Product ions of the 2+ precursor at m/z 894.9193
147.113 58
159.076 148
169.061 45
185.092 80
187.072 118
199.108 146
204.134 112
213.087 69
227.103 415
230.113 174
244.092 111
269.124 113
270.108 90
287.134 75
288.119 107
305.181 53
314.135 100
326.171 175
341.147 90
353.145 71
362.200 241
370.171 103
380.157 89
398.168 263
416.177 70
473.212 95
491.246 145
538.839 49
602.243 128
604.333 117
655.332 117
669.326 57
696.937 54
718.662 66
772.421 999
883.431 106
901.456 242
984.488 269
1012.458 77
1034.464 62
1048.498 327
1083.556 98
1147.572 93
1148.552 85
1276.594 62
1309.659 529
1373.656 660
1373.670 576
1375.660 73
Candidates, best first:
1. GATGEPEVM[+15.9949]EPALEGTGK - very strong
Modified residues: oxidation on M9
Monoisotopic mass: 1787.8247 Da
Mass error: -0.4 ppm
Intensity explained: 68%
Bond coverage: 14 of 17
Organism: Homo sapiens
Precursor neutral mass: 1787.824 Da
Peak identities: {"y1": 147.113, "y2": 204.134, "y3": 305.181, "y4": 362.200, "y5": 491.246, "y6": 604.333, "y8": 772.421, "y9": 901.456, "y10": 1048.498, "y11": 1147.572, "y12": 1276.594, "y13": 1373.656, "b3": 230.113, "b4": 287.134, "b5": 416.177, "y13-CH4SO": 1309.659, "b4-H2O": 269.124, "b5-H2O": 398.168, "int(TG)": 159.076, "int(GE-H2O)": 169.061, "int(GE)": 187.072, "int(EP-CO)": 199.108, "int(EP)": 227.103, "int(TGE-H2O)": 270.108, "int(TGE)": 288.119, "int(PEV)": 326.171}

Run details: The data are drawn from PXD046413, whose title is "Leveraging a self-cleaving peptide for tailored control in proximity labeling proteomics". The sample was sourced from Homo sapiens. Proteolysis: trypsin. Mass spectrometer: Q Exactive HF. These are deconvoluted peaks, so an ion of higher charge, the precursor included, can appear at its 1+ m/z.